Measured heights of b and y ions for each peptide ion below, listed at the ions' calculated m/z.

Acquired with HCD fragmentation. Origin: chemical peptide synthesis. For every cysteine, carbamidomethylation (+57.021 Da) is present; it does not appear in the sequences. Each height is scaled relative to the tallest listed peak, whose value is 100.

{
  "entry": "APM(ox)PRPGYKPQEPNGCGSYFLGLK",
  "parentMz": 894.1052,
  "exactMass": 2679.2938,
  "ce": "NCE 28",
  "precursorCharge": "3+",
  "data": [[147.113, 44, "y1"], [169.097, 10, "b2"], [260.197, 23, "y2"], [316.133, 5, "b3"], [317.218, 52, "y3"], [430.302, 28, "y4"], [507.763, 7, "b9^2+"], [556.289, 9, "b10^2+"], [569.286, 11, "b5"], [577.371, 16, "y5"], [620.319, 13, "b11^2+"], [656.821, 58, "y12^2+"], [684.840, 83, "b12^2+"], [721.343, 4, "y13^2+"], [733.366, 8, "b13^2+"], [740.434, 7, "y6"], [785.372, 6, "y14^2+"], [790.388, 16, "b14^2+"], [827.466, 4, "y7"], [833.898, 64, "y15^2+"], [886.424, 25, "b8"], [1014.519, 52, "b9"], [1044.518, 12, "y9"], [1052.472, 17, "b19^2+"], [1056.515, 8, "y19^2+"], [1101.540, 15, "y10"], [1126.007, 21, "b20^2+"], [1182.549, 16, "b21^2+"], [1211.059, 20, "b22^2+"], [1215.583, 11, "y11"], [1267.601, 11, "b23^2+"], [1312.635, 100, "y12"], [1368.673, 13, "b12"], [1441.678, 16, "y13"]]
}

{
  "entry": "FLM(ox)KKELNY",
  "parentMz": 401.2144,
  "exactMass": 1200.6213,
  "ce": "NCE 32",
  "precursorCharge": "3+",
  "data": [[182.081, 100, "y1"], [261.160, 40, "b2"], [296.124, 3, "y2"], [397.217, 11, "b6^2+"], [408.195, 13, "b3"], [409.208, 2, "y3"], [453.760, 13, "b7^2+"], [471.242, 4, "y7^2+"], [510.781, 8, "b8^2+"], [527.784, 4, "y8^2+"], [536.290, 4, "b4"], [664.385, 6, "b5"], [666.346, 3, "y5"], [793.428, 15, "b6"], [794.441, 9, "y6"], [906.512, 8, "b7"]]
}

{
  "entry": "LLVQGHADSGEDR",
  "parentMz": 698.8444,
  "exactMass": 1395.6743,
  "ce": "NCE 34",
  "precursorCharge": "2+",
  "data": [[175.119, 39, "y1"], [227.175, 89, "b2"], [290.146, 25, "y2"], [326.244, 10, "b3"], [443.686, 28, "y8^2+"], [472.197, 11, "y9^2+"], [536.226, 9, "y10^2+"], [563.242, 63, "y5"], [585.760, 45, "y11^2+"], [642.302, 17, "y12^2+"], [678.269, 29, "y6"], [749.306, 63, "y7"], [886.365, 29, "y8"], [943.386, 100, "y9"], [1071.445, 43, "y10"], [1170.513, 33, "y11"]]
}

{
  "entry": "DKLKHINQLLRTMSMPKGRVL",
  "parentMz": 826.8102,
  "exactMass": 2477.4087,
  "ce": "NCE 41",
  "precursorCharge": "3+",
  "data": [[231.170, 6, "y2"], [244.129, 91, "b2"], [335.224, 10, "y6^2+"], [357.213, 68, "b3"], [387.271, 7, "y3"], [444.293, 22, "y4"], [485.308, 9, "b4"], [572.388, 7, "y5"], [622.367, 7, "b5"], [638.355, 12, "y11^2+"], [669.441, 49, "y6"], [735.451, 7, "b6"], [751.439, 11, "y13^2+"], [800.481, 11, "y7"], [815.468, 12, "y14^2+"], [872.490, 81, "y15^2+"], [887.513, 22, "y8"], [905.495, 8, "b15^2+"], [929.032, 83, "y16^2+"], [997.561, 100, "y17^2+"], [1018.554, 16, "y9"], [1061.609, 43, "y18^2+"], [1118.151, 10, "y19^2+"], [1119.601, 28, "y10"]]
}

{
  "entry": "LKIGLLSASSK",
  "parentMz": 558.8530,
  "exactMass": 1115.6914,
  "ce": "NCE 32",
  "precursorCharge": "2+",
  "data": [[147.113, 3, "y1"], [234.145, 4, "y2"], [242.186, 37, "b2"], [321.177, 8, "y3"], [353.211, 2, "y7^2+"], [355.270, 17, "b3"], [392.214, 7, "y4"], [412.292, 3, "b4"], [479.246, 16, "y5"], [502.311, 27, "y10^2+"], [525.376, 2, "b5"], [592.330, 14, "y6"], [638.460, 1, "b6"], [705.414, 8, "y7"], [725.492, 1, "b7"], [762.436, 65, "y8"], [875.520, 100, "y9"], [883.561, 1, "b9"], [970.593, 1, "b10"], [1003.615, 3, "y10"]]
}

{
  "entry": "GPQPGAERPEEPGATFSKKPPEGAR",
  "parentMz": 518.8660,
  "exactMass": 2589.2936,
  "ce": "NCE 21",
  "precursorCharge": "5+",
  "data": [[155.081, 48, "b2"], [283.140, 100, "b3"], [372.877, 10, "y10^3+"], [406.559, 16, "y11^3+"], [481.597, 30, "y14^3+"], [508.251, 29, "b6"], [558.812, 28, "y10^2+"], [574.770, 13, "b11^2+"], [599.976, 16, "y17^3+"], [626.326, 28, "y6"], [651.807, 18, "b13^2+"]]
}

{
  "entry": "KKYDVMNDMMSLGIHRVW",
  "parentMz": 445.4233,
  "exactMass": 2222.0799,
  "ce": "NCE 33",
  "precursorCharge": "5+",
  "data": [[129.102, 43, "b2^2+"], [205.097, 31, "y1"], [257.197, 10, "b2"], [268.147, 3, "b4^2+"], [299.166, 40, "y4^2+"], [304.166, 6, "y2"], [317.682, 2, "b5^2+"], [323.187, 2, "y8^3+"], [332.160, 3, "b8^3+"], [355.708, 12, "y5^2+"], [366.867, 2, "y9^3+"], [383.202, 5, "b6^2+"], [384.219, 56, "y6^2+"], [420.261, 4, "b3"], [440.223, 11, "b7^2+"], [440.761, 37, "y7^2+"], [460.267, 31, "y3"], [484.277, 84, "y8^2+"], [497.737, 100, "b8^2+"], [535.287, 9, "b4"], [549.797, 50, "y9^2+"], [563.257, 2, "b9^2+"], [597.326, 78, "y4"], [615.318, 2, "y10^2+"], [634.356, 17, "b5"], [710.410, 13, "y5"], [765.396, 10, "b6"], [767.431, 71, "y6"], [880.515, 10, "y7"], [967.547, 12, "y8"], [994.466, 6, "b8"]]
}

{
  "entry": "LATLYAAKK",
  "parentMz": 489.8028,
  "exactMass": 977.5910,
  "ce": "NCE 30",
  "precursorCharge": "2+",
  "data": [[147.113, 73, "y1"], [185.128, 59, "b2"], [275.208, 24, "y2"], [286.176, 22, "b3"], [397.742, 24, "y7^2+"], [417.282, 21, "y4"], [433.261, 19, "y8^2+"], [580.345, 62, "y5"], [693.429, 23, "y6"], [794.477, 100, "y7"], [865.514, 37, "y8"]]
}

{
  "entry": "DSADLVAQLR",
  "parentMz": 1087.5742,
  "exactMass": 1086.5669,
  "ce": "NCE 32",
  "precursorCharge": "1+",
  "data": [[175.119, 34, "y1"], [274.103, 5, "b3"], [389.130, 26, "b4"], [416.262, 5, "y3"], [502.214, 22, "b5"], [586.367, 5, "y5"], [601.283, 12, "b6"], [672.320, 8, "b7"], [699.451, 100, "y6"], [814.478, 7, "y7"], [972.547, 75, "y9"]]
}

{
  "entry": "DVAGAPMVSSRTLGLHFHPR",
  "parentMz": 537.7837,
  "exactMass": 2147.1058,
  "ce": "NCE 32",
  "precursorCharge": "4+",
  "data": [[175.119, 2, "y1"], [215.103, 26, "b2"], [272.172, 3, "y2"], [286.140, 3, "b3"], [343.161, 2, "b4"], [347.183, 10, "y5^2+"], [409.231, 5, "y3"], [502.948, 1, "y13^3+"], [546.628, 3, "y14^3+"], [556.299, 10, "y4"], [578.979, 100, "y15^3+"], [580.635, 1, "b17^3+"], [586.790, 2, "b12^2+"], [602.658, 13, "y16^3+"], [617.352, 2, "y10^2+"], [621.665, 6, "y17^3+"], [626.321, 2, "b18^3+"], [645.344, 15, "y18^3+"], [660.868, 3, "y11^2+"], [693.358, 7, "y5"], [704.384, 20, "y12^2+"], [753.918, 37, "y13^2+"], [819.438, 28, "y14^2+"], [863.464, 2, "y7"], [867.965, 37, "y15^2+"], [903.483, 2, "y16^2+"], [931.994, 4, "y17^2+"]]
}

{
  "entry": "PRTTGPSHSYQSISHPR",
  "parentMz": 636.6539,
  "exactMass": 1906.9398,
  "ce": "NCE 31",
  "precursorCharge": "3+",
  "data": [[272.172, 16, "y2"], [409.231, 9, "y3"], [417.714, 40, "b8^2+"], [461.230, 100, "b9^2+"], [496.263, 37, "y4"], [542.762, 40, "b10^2+"], [606.791, 61, "b11^2+"], [609.347, 14, "y5"], [650.307, 29, "b12^2+"], [696.379, 62, "y6"], [697.363, 60, "b7"], [818.895, 9, "b15^2+"], [824.437, 73, "y7"], [987.501, 68, "y8"], [1074.533, 67, "y9"]]
}